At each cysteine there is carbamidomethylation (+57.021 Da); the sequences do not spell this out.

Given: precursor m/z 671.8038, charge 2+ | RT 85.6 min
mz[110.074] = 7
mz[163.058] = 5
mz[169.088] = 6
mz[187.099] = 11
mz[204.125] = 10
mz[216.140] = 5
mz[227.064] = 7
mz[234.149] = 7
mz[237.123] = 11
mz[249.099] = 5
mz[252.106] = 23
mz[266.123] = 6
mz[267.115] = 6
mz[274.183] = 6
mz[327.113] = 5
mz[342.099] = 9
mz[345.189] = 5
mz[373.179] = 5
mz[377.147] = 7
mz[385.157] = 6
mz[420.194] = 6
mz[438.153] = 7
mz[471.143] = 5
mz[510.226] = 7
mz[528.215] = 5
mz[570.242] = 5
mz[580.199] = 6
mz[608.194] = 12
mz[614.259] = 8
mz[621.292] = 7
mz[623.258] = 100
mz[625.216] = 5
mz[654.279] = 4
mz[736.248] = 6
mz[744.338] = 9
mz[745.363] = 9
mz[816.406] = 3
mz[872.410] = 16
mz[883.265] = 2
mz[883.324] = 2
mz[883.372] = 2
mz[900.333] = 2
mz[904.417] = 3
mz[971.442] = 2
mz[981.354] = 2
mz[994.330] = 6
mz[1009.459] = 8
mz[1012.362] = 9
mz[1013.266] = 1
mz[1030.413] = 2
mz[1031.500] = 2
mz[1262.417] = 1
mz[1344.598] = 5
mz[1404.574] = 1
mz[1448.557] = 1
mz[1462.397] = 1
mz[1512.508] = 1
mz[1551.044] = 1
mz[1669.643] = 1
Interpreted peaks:
274.183 → y2+ +VR
744.338 → y6+
872.410 → y8+ +GA
1009.459 → y9+ +H
528.215 → b5+
110.074 → imm. H
ID: GFEHGAPEDEVR, 0.80
Measured neutral mass: 1341.593 Da

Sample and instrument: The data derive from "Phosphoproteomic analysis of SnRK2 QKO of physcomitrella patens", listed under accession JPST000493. Sample details: organism: Physcomitrella patens. The digestion used trypsin. The data come from TripleTOF 5600.